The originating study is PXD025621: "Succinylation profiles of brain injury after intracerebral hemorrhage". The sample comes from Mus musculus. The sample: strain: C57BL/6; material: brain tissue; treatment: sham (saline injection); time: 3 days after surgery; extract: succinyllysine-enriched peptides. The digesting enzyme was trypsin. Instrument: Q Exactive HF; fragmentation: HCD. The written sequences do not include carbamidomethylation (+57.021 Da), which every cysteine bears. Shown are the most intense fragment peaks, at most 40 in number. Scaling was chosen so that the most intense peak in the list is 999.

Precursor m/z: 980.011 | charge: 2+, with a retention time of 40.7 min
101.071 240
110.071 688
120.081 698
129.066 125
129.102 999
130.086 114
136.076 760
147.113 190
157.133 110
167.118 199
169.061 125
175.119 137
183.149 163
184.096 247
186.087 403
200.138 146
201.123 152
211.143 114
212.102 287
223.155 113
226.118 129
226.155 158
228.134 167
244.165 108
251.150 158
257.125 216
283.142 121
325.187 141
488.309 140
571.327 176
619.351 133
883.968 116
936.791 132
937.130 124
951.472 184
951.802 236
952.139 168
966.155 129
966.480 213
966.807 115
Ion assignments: y1 (147.113); y3 (488.309); y4 (619.351); b2 (186.087); b3 (257.125); y1-H2O (129.102); y1-NH3 (130.086); b2-NH3 (169.061); Imm-Q (101.071)
Call: GQATDIAIQAEEIMK[Succinyl]LK
Probability: 80%
Could also be: GQATDIAIQAEEIMKLK[Succinyl] 5%
Protein: ATP-dependent Clp protease proteolytic subunit, mitochondrial (Clpp, O88696); Position in protein: 182-198; Species: Mus musculus